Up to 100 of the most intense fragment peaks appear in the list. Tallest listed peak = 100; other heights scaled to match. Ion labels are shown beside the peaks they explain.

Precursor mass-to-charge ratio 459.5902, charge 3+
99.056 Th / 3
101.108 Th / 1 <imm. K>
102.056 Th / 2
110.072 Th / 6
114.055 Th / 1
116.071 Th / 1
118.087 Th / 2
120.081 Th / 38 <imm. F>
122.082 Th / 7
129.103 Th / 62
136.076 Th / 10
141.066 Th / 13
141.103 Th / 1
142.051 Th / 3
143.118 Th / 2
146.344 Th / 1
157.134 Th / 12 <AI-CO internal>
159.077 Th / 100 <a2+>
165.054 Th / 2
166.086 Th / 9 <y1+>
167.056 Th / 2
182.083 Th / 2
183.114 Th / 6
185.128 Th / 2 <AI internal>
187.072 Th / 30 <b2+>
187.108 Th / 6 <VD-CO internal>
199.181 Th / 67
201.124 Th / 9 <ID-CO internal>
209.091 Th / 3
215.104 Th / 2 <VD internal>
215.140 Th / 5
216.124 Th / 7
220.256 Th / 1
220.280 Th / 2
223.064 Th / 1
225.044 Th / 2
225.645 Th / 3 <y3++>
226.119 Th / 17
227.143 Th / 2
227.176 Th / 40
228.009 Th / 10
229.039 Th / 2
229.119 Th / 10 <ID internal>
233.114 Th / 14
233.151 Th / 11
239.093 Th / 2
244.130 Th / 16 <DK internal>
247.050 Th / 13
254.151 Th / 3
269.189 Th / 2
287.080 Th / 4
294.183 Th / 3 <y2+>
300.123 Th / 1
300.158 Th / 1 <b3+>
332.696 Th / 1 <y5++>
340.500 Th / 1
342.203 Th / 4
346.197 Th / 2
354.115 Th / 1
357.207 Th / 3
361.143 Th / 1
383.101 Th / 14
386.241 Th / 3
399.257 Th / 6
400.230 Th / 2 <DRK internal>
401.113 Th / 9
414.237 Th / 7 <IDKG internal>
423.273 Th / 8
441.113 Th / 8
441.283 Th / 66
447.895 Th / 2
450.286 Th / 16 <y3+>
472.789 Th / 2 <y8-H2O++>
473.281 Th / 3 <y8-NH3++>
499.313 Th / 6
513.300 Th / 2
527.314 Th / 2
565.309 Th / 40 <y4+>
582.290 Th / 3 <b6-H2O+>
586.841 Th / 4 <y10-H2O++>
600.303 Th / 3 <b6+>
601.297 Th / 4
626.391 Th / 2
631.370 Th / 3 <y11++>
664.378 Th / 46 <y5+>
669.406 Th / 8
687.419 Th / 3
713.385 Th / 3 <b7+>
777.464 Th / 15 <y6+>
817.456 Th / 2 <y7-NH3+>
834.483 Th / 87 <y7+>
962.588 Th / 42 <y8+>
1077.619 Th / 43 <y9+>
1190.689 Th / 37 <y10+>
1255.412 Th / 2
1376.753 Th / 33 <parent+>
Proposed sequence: DAIDKGLVDRKF, very high
Mass error: +2.0 ppm; Bond coverage: 11 of 11; Measured neutral mass: 1375.749 Da; Order not shown by the fragments: none

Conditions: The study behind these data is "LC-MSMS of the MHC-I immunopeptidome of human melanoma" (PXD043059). The sample comes from Homo sapiens. Sample conditions: extract: MHC class I immunoprecipitated peptides. The peptides under study were measured in the absence of a protease digestion step. Mass spectrometer: orbitrap.